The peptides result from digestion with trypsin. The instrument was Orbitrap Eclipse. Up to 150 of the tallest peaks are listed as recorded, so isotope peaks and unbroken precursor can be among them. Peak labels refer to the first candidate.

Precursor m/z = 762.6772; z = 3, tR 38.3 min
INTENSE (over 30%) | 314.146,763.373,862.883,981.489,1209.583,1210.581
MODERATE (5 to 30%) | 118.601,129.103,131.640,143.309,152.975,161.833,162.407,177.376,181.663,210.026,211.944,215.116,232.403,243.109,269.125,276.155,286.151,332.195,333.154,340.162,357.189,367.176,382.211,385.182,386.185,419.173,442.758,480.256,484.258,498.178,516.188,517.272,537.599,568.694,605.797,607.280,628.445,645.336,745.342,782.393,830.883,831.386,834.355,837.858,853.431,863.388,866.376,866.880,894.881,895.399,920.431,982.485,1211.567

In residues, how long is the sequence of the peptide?
Residues: 27.

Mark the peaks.
y4 at 332.20; y6 +GQ at 517.27; y7 +Q at 645.34; y8 +H at 782.39; y9 +A at 853.43; y11 +GA at 981.49; y13 +PM at 1209.58; y18^2+ at 837.86; y19^2+ +G at 866.38; y20^2+ +G at 894.88; b4 at 243.11; b5 +A at 314.15; b6 +A at 385.18; y1-H2O at 129.10; y20-CH4SO^2+ at 862.88; b6-H2O at 367.18; b7-H2O at 480.26; a4 at 215.12; a5 at 286.15; a6 at 357.19; b6 isotope at 386.19; y20-CH4SO^2+ isotope at 863.39; y19^2+ isotope at 866.88; y11 isotope at 982.49; y13 isotope at 1210.58

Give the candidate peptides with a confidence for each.
AGGGAALGGGGM[Oxidation]GM[Oxidation]PMGAAHQGQGGAK
Certainty: 98%

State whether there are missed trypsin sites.
No site was missed.

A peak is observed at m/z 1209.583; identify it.
The signal at m/z 1209.583 corresponds to y13, namely the last 13 residues (PMGAAHQGQGGAK), charge 1+.

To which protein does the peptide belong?
ESX-1 secretion-associated protein EspB (espB, P9WJD9), residues 399 to 425.